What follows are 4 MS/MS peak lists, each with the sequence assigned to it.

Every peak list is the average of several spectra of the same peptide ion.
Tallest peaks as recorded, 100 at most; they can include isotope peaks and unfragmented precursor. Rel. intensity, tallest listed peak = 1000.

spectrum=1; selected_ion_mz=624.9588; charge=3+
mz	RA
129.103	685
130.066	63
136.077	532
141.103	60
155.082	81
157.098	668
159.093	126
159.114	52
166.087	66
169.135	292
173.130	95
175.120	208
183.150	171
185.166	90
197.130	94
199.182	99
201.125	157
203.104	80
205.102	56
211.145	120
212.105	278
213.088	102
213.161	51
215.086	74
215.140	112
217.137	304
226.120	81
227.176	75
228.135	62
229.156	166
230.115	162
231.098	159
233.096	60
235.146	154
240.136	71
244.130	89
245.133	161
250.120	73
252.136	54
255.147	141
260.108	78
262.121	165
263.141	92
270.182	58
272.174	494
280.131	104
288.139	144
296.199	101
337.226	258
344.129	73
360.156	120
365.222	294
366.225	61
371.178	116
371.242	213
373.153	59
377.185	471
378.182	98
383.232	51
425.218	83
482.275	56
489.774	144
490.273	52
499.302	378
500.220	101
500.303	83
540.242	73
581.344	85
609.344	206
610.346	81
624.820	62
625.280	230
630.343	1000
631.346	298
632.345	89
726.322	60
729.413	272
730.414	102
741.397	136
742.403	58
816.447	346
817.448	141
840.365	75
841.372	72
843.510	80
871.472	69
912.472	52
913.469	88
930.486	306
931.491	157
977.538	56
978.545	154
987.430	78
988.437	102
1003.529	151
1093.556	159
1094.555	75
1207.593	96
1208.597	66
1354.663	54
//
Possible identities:
* LMTE(+43.99)FNYNSVMQVPR	0.99
Molecular formula: C81H125N21O26S2 | Matched intensity: 38% | Bond coverage: 12 of 14 | Organism: Escherichia coli
Peak labels:
imm. Y 136.077
y1 175.120
a2 217.137
b2 245.133
y2-17 255.147
y2 272.174
y3 371.242
y4-17 482.275
y4 499.302
y4 iso1 500.303
y5 630.343
y5 iso1 631.346
y5 iso2 632.345
y6 729.413
y6 iso1 730.414
y7 816.447
y7 iso1 817.448
y8-18 912.472
y8-17 913.469
y8 930.486
y8 iso1 931.491
y9 1093.556
y9 iso1 1094.555
y10 1207.593
y10 iso1 1208.597
y11 1354.663

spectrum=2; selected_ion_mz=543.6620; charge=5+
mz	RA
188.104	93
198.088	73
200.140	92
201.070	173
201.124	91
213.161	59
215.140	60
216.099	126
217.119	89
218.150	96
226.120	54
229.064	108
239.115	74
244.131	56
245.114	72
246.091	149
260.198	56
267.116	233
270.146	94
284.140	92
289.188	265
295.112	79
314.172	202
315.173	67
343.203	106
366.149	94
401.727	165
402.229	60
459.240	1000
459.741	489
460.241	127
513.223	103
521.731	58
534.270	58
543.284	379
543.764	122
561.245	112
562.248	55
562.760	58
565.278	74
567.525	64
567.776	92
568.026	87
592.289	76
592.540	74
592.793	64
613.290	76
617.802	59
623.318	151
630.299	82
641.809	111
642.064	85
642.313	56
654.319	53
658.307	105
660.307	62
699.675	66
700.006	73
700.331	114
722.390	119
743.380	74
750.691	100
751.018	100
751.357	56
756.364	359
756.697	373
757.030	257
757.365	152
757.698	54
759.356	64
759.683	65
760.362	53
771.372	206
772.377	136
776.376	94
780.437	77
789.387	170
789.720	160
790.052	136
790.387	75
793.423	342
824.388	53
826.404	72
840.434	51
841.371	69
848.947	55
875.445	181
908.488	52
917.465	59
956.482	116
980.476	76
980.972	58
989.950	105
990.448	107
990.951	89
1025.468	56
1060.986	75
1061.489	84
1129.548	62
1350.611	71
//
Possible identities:
* MNTVCTHCQAINRIPDDRIEDAAK	0.90
Molecular formula: C110H184N36O38S3 | Matched intensity: 25% | Bond coverage: 7 of 23 | Organism: Escherichia coli
Peak labels:
y2-18 200.140
y2-17 201.124
y2 218.150
b2-17 229.064
b2 246.091
y3 289.188
y7(2+) 401.727
y7(2+) iso1 402.229
y8(2+) 459.240
y8(2+) iso1 459.741
y8(2+) iso2 460.241
y10(2+) 565.278
y15-17(2+) 840.434
y15(2+) 848.947
y8 917.465
y10 1129.548

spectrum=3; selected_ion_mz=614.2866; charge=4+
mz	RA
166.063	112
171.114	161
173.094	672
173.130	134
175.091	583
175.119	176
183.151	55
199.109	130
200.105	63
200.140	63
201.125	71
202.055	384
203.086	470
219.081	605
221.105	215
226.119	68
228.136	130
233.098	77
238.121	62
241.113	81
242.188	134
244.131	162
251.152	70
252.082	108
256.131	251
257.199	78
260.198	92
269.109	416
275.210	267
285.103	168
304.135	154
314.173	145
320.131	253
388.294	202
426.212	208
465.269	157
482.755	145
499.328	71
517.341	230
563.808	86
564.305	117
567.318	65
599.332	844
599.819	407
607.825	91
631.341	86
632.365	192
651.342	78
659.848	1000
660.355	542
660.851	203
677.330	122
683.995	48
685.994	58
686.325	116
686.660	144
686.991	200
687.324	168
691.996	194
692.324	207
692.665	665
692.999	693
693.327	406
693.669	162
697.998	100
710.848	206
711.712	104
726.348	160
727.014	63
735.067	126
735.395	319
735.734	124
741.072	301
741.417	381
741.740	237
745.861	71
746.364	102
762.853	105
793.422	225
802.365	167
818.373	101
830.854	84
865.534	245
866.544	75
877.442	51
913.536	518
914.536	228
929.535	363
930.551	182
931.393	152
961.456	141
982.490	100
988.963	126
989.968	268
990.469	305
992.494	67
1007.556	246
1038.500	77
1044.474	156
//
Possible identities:
* AM(+15.99)TPGC(+57.02)TVQACGLRDNMDELKK	0.90
Molecular formula: C98H168N30O35S4 | Matched intensity: 20% | Bond coverage: 10 of 21 | Organism: Escherichia coli
Peak labels:
b2 219.081
b3-64 256.131
y2-18 257.199
y2 275.210
b3 320.131
y3 388.294
y4-18 499.328
y4 517.341
y10(2+) 631.341
y5 632.365
y11-17(2+) 651.342
y11(2+) 659.848
y11(2+) iso1 660.355
y11(2+) iso2 660.851
y7 877.442
y8 992.494

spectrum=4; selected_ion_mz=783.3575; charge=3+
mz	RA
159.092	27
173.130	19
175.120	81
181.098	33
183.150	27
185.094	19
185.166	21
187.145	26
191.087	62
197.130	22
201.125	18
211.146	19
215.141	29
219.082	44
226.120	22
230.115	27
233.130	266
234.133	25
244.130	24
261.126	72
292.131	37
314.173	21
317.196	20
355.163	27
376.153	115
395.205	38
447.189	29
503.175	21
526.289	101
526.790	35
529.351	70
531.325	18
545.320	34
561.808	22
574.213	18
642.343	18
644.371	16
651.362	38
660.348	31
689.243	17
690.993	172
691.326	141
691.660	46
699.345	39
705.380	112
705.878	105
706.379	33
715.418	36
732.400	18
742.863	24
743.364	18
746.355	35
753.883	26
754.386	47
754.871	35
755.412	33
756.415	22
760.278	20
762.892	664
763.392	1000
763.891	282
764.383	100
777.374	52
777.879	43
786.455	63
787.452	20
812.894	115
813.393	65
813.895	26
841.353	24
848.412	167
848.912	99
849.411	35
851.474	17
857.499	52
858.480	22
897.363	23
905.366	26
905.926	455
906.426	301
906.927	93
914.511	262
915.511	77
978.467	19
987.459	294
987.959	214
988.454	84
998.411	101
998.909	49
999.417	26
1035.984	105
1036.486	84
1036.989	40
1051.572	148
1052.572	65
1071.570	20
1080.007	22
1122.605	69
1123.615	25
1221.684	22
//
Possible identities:
* MSPYDAAC(+57.02)AGCVAHGAAADVLAAR	0.99
Molecular formula: C97H154N30O32S3 | Matched intensity: 16% | Bond coverage: 12 of 23
Peak labels:
y1 175.120
a2 191.087
b2 219.082
y3 317.196
y11(2+) 526.289
y11(2+) iso1 526.790
y5 529.351
y12(2+) 561.808
y6 644.371
y7 715.418
y8 786.455
y8 iso1 787.452
y9 857.499
y10 914.511
y10 iso1 915.511
y11 1051.572
y11 iso1 1052.572
y12 1122.605
y12 iso1 1123.615
y13 1221.684

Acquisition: The sample originates from Escherichia coli. MS2 fragmentation method: HCD.